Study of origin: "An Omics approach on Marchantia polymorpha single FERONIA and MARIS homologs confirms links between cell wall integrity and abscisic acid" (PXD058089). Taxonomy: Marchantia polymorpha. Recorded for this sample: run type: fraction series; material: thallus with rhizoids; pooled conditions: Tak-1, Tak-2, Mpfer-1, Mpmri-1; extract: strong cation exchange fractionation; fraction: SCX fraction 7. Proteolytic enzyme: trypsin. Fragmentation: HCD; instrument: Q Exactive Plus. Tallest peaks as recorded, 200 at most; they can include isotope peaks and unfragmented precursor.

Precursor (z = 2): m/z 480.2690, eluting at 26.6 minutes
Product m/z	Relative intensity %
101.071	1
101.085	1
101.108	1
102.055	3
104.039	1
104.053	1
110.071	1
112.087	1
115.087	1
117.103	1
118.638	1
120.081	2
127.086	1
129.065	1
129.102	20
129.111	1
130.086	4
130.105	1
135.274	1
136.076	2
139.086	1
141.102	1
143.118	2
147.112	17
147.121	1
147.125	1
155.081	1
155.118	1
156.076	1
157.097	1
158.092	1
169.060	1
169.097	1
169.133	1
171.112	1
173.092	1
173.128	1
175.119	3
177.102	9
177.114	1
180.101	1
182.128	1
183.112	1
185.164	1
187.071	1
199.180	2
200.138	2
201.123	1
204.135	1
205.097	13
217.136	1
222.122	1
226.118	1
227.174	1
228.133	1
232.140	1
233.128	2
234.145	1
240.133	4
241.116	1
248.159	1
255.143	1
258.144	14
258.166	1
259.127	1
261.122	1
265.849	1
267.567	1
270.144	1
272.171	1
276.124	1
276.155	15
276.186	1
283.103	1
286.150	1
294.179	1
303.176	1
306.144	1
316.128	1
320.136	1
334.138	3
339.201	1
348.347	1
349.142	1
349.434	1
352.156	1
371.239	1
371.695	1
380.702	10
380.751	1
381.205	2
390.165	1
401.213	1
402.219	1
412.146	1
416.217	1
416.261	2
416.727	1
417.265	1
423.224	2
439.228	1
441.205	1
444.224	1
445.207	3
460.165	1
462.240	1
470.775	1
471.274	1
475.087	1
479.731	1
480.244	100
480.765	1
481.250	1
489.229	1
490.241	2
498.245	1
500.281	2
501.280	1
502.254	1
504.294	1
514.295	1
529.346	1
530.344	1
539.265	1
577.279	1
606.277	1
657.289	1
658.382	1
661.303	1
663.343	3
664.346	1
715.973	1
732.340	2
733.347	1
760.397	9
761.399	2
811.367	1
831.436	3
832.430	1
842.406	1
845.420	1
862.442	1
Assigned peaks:
175.119,y1
272.171,y2
371.239,y3
500.281,y4
663.343,y5
760.397,y6
380.702,y6^2
831.436,y7
416.217,y7^2
200.138,b2
158.092,y1-17
255.143,y2-17
371.695,y6-18^2
182.128,b2-18
183.112,b2-17
286.150,b5-18^2
101.108,a1
390.165,internal PYE
102.055,Imm-E
112.087,Imm-R-17
136.076,Imm-Y
381.205,y6^2+i
664.346,y5+i
761.399,y6+i
Possible sequences:
  KAPYEVPR [high, 99%]
Mods: none | Error: -0.2 ppm | From protein: NADH:flavin oxidoreductase/NADH oxidase N-terminal domain-containing protein (Mp_5g09670, A0AAF6BGP0) | Position in protein: 140-147 | Observed mass: 958.523 Da | Residues the ladder does not order: none